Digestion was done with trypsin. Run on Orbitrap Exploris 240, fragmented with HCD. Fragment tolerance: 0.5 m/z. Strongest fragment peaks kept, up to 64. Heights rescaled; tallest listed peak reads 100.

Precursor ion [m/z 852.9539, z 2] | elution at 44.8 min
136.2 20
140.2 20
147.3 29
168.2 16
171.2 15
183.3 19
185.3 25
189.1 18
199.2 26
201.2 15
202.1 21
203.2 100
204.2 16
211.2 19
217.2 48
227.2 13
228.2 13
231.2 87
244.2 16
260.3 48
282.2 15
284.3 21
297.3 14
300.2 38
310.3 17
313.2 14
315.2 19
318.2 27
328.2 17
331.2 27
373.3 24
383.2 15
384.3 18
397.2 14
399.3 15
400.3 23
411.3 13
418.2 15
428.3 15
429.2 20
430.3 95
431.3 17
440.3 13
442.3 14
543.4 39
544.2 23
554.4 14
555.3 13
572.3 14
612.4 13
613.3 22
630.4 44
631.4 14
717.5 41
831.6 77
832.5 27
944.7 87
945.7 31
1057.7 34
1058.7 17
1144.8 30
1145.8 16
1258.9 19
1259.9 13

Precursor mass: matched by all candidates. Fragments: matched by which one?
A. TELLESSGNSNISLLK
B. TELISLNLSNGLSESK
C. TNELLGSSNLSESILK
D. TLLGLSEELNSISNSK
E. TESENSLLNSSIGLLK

(E)

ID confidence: very strong, 99%
Labelled peaks: [(147.3, "y_1"), (260.3, "y_2"), (373.3, "y_3"), (430.3, "y_4"), (543.4, "y_5"), (630.4, "y_6"), (717.5, "y_7"), (831.6, "y_8"), (944.7, "y_9"), (1057.7, "y_10"), (1144.8, "y_11"), (1258.9, "y_12"), (231.2, "b_2"), (318.2, "b_3"), (300.2, "b_3-18"), (429.2, "b_4-18"), (203.2, "a_2"), (431.3, "y_4+i"), (631.4, "y_6+i"), (832.5, "y_8+i"), (945.7, "y_9+i"), (1058.7, "y_10+i"), (1145.8, "y_11+i"), (1259.9, "y_12+i")]